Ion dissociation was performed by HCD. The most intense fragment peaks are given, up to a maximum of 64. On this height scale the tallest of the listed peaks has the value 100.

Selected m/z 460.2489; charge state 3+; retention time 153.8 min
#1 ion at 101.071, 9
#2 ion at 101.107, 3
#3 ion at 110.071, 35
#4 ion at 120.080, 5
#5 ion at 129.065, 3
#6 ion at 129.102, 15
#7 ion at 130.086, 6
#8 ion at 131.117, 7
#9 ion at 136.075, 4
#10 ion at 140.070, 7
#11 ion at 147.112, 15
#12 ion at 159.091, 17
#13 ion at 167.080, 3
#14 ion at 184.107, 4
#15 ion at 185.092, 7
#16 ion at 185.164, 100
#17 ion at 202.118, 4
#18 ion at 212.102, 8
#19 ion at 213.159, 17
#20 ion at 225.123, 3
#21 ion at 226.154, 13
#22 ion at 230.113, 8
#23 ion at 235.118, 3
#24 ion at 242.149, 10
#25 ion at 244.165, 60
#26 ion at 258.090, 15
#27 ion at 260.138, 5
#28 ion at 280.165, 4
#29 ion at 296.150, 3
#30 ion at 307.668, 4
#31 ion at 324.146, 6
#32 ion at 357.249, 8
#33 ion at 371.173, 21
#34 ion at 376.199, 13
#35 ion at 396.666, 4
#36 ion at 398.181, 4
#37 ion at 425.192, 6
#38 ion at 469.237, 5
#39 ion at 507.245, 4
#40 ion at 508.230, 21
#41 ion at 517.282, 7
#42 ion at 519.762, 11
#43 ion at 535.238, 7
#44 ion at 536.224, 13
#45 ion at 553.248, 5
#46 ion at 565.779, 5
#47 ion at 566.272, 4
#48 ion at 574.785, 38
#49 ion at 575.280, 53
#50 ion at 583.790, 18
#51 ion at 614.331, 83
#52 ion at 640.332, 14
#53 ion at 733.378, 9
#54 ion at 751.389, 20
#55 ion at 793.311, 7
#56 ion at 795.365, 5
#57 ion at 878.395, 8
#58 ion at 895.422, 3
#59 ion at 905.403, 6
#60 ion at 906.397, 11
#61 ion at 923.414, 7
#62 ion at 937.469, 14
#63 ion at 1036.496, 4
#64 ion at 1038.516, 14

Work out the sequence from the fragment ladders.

Precursor (3+) at m/z 460.2489: neutral mass 1377.725 Da.

y ladder as read from the C-terminus, with water plus a proton (19.018) as the base:
y1 147.112: +128.094 = K
y2 244.165: +97.053 = P
y3 357.249: +113.084 = L/I
y4 517.282: +160.033 = C(+57.02)
y5 614.331: +97.049 = P
y6 751.389: +137.058 = H
y7 937.469: +186.080 = W
y8 1038.516: +101.047 = T
From the last y ion to the whole peptide (MH+): 340.22 = a gap, not read here

From these steps alone: [340.22 Da]TWHPC(+57.02)LPK. I and L are not distinguished.

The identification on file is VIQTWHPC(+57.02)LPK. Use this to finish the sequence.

The gap of 340.22 is VIQ, calculated 340.211.
Peptide mass: 1377.723 Da (calculated).

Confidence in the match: 99%
Peak assignments: 147.112 (y1); 244.165 (y2); 357.249 (y3); 517.282 (y4); 614.331 (y5); 307.668 (y5^2); 751.389 (y6); 376.199 (y6^2); 937.469 (y7); 469.237 (y7^2); 1038.516 (y8); 519.762 (y8^2); 583.790 (y9^2); 640.332 (y10^2); 213.159 (b2); 129.102 (y1-H2O); 130.086 (y1-NH3); 226.154 (y2-H2O); 574.785 (y9-H2O^2); 575.280 (y9-NH3^2); 185.164 (a2); 202.118 (int QT-CO); 212.102 (int QT-H2O); 230.113 (int QT); 235.118 (int HP); 242.149 (int IQ); 258.090 (int PC(+57.02)); 296.150 (int WH-CO); 324.146 (int WH); 371.173 (int PC(+57.02)L); 425.192 (int TWH); 508.230 (int HPC(+57.02)L); 553.248 (int QTWH); 101.071 (immonium Q); 101.107 (immonium K); 110.071 (immonium H); 159.091 (immonium W)